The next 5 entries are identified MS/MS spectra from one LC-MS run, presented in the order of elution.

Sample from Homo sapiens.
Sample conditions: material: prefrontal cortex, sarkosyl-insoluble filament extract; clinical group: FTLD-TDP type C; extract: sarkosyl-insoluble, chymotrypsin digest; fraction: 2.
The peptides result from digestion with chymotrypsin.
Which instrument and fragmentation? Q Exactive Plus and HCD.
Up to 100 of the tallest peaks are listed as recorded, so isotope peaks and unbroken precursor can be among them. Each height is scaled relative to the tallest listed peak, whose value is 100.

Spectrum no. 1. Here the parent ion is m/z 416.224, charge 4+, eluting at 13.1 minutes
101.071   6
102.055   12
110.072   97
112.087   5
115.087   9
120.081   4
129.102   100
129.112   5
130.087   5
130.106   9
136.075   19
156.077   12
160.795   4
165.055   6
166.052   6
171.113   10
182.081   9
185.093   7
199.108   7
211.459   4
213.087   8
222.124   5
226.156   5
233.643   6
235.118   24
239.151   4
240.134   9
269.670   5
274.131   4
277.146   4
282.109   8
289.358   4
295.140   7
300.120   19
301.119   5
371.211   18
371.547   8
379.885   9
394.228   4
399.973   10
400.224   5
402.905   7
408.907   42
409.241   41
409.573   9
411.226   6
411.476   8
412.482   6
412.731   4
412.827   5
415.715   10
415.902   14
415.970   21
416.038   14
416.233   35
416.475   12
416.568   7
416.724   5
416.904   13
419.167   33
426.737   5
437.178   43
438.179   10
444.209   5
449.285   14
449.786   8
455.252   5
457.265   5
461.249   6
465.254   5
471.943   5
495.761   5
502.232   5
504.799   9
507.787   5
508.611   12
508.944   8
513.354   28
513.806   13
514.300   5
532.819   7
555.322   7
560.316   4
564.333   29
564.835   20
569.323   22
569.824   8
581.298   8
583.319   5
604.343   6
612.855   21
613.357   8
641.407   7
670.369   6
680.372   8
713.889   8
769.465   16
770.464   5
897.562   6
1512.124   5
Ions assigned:
mz,ion
513.35,y4
641.41,y5
769.47,y6
897.56,y7
449.29,y7++
513.81,y8++
564.33,y9++
612.86,y10++
408.91,y10+++
670.37,y11++
713.89,y12++
508.61,y13+++
235.12,b2
437.18,b4
504.80,y8-H2O++
555.32,y9-H2O++
604.34,y10-NH3++
419.17,b4-H2O
502.23,b9-NH3++
411.48,prec-H2O++++
171.11,PT-CO internal
185.09,PS internal
199.11,PT internal
213.09,DP internal
226.16,PK internal
282.11,PSD-H2O internal
300.12,PSD internal
101.07,immonium Q
102.06,immonium E
110.07,immonium H
112.09,immonium R-NH3
129.11,immonium R
409.24,y10+++ isotope
409.57,y10+++ 2nd isotope
438.18,b4 isotope
449.79,y7++ isotope
508.94,y13+++ isotope
564.84,y9++ isotope
613.36,y10++ isotope
770.46,y6 isotope
Top candidate: HPSDPTEKQQPKRL with an M+1 precursor 99%

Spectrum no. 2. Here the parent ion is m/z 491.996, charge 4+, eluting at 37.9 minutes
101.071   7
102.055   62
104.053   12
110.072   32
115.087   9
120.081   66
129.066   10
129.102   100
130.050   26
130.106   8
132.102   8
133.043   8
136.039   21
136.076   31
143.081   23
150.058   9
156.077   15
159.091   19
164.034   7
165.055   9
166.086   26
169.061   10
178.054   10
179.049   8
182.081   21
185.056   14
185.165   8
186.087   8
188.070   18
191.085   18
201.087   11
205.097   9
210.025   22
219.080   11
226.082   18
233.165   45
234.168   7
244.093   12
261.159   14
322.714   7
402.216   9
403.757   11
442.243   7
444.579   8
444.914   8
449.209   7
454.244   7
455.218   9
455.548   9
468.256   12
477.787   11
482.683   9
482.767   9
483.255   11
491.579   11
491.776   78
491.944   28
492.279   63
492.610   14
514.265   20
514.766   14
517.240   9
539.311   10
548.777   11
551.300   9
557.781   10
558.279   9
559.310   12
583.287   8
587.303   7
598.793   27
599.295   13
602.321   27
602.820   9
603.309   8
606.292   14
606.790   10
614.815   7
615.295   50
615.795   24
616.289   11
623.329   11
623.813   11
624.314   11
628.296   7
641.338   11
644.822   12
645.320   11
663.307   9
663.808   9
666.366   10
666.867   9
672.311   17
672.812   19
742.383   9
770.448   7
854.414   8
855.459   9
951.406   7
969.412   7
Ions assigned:
mz,ion
205.10,y1
559.31,y10++
623.81,y11++
402.22,b4
517.24,b5
449.21,b13+++
587.30,b17+++
614.82,y11-H2O++
101.07,immonium Q
102.06,immonium E
104.05,immonium M
159.09,immonium W
624.31,y11++ isotope
Top candidate: KAAMDNSEIAGEKKSAQW with an M+1 precursor 90%

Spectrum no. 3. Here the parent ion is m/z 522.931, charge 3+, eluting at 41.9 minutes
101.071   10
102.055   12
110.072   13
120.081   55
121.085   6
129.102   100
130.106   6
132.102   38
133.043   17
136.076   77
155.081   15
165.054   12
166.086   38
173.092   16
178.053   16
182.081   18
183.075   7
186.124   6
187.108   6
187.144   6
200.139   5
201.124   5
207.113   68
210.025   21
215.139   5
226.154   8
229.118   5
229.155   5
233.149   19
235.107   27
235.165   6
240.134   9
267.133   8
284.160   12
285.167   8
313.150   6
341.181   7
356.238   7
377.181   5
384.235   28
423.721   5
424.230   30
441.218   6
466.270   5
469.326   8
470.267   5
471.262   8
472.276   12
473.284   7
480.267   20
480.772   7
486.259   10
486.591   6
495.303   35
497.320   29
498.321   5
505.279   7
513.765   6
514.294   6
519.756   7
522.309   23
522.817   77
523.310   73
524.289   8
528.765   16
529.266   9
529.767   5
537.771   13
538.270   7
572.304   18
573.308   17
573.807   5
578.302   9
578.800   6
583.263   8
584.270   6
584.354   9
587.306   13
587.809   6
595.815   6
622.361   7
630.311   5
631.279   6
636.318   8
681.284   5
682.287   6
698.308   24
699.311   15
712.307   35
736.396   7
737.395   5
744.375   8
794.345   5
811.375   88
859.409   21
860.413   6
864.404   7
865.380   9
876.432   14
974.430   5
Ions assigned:
mz,ion
132.10,y1
233.15,y2
384.24,b3
497.32,b4
584.35,b5
744.38,b6
859.41,b7
537.77,b9++
587.31,b10++
215.14,y2-H2O
583.26,y10-NH3++
528.77,b9-H2O++
578.30,b10-H2O++
356.24,a3
469.33,a4
101.07,immonium Q
133.04,immonium C(cam)
498.32,b4 isotope
529.27,b9-H2O++ isotope
529.77,b9-H2O++ 2nd isotope
538.27,b9++ isotope
578.80,b10-H2O++ isotope
587.81,b10++ isotope
860.41,b7 isotope
Top candidate: RQVISC[Carbamidomethyl]DKSVC[Carbamidomethyl]TL with an M+1 precursor 99%

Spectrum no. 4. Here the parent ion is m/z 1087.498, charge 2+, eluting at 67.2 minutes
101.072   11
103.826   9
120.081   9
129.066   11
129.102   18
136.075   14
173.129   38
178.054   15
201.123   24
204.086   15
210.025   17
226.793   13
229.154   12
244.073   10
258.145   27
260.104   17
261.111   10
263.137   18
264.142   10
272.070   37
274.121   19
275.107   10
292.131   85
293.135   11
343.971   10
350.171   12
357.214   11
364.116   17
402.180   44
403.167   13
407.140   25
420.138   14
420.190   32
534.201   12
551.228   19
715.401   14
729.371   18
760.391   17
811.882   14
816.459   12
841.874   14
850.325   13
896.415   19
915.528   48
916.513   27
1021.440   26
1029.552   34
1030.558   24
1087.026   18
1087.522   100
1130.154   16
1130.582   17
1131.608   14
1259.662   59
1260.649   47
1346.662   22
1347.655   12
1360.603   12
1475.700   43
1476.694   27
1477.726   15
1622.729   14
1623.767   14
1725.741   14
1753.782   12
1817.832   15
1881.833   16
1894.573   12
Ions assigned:
mz,ion
292.13,y2
420.19,y3
551.23,y4
201.12,b2
258.15,b3
357.21,b4
715.40,b7
816.46,b8
915.53,b9
1029.55,b10
1259.66,b12
1346.66,b13
1475.70,b14
811.88,b15++
1753.78,b16
1881.83,b17
1021.44,b18++
274.12,y2-H2O
402.18,y3-H2O
403.17,y3-NH3
534.20,y4-NH3
729.37,b14-H2O++
173.13,a2
260.10,MQ internal
364.12,SEM[Oxidation] internal
407.14,M[Oxidation]MQ internal
420.14,MQC[Carbamidomethyl] internal
101.07,immonium Q
293.14,y2 isotope
1030.56,b10 isotope
1347.66,b13 isotope
1476.69,b14 isotope
Top candidate: TVGVTTRTVNTESEM[Oxidation]MQC[Carbamidomethyl]L with an M+1 precursor 99%

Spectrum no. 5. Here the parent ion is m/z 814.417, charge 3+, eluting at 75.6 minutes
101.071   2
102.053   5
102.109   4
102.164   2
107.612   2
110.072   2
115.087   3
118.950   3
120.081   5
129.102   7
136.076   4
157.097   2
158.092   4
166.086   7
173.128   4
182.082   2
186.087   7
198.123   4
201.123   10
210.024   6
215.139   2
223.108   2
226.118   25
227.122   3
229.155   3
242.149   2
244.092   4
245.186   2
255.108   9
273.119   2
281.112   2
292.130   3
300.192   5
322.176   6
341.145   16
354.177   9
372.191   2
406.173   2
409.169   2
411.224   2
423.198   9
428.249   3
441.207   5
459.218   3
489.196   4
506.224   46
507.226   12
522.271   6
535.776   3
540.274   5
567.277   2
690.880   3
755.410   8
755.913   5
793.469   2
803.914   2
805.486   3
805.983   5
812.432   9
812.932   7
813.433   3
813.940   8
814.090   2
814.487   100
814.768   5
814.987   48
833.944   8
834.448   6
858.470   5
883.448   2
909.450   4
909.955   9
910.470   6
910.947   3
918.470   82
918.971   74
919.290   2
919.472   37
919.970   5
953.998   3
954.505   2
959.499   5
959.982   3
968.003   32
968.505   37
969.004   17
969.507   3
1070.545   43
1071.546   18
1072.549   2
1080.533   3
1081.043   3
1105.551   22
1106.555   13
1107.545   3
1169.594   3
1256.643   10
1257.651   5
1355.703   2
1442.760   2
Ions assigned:
mz,ion
166.09,y1
281.11,y2
409.17,y3
506.22,y4
242.15,b2
755.41,b12++
812.43,b13++
918.47,b15++
968.00,b16++
489.20,y4-NH3
803.91,b13-NH3++
909.96,b15-NH3++
959.50,b16-NH3++
101.07,a1
341.15,ENP internal
102.05,immonium E
120.08,immonium F
507.23,y4 isotope
755.91,b12++ isotope
812.93,b13++ isotope
813.43,b13++ 2nd isotope
918.97,b15++ isotope
919.47,b15++ 2nd isotope
919.97,b15++ 3rd isotope
968.51,b16++ isotope
969.00,b16++ 2nd isotope
969.51,b16++ 3rd isotope
Top candidate: QLRQRQENTIIENPDVPQDF with an M+1 precursor 90%